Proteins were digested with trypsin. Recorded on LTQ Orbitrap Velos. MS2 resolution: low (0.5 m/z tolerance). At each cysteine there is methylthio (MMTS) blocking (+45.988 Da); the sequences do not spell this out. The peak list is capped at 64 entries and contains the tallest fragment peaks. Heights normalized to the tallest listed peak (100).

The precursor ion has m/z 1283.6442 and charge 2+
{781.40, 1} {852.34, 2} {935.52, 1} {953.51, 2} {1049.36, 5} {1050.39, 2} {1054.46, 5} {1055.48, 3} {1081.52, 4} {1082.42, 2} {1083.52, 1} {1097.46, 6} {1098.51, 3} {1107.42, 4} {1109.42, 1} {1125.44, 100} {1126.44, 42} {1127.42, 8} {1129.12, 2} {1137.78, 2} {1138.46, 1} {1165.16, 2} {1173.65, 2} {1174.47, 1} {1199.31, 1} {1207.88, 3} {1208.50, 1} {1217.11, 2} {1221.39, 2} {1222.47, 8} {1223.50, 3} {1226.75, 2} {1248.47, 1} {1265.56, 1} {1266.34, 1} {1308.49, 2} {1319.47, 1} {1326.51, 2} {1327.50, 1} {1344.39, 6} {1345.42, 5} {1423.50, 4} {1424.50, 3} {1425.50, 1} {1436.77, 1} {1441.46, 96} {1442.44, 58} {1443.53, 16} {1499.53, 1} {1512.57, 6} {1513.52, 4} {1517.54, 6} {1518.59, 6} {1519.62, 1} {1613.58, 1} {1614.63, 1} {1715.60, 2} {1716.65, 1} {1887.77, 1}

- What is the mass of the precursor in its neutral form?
  (m/z − 1.00728) × 2 = 2565.274 Da.

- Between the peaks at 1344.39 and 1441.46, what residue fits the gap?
  Peak-to-peak difference 97.07; matches proline (P), residue mass 97.05.

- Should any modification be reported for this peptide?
  No.

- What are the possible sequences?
  RPAAATAAAATTAPPPTPTTANTTAASD
Certainty: secure

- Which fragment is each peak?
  {"953.51": "b11", "1049.36": "y11", "1050.39": "y11 M+1", "1054.46": "b12", "1055.48": "b12 M+1", "1097.46": "a13", "1107.42": "b13-18", "1125.44": "b13", "1126.44": "b13 M+1", "1173.65": "b26^2", "1217.11": "b27^2", "1222.47": "b14", "1223.50": "b14 M+1", "1344.39": "y14", "1345.42": "y14 M+1", "1423.50": "y15-18", "1441.46": "y15", "1442.44": "y15 M+1", "1512.57": "y16", "1513.52": "y16 M+1", "1517.54": "b17", "1518.59": "b17 M+1"}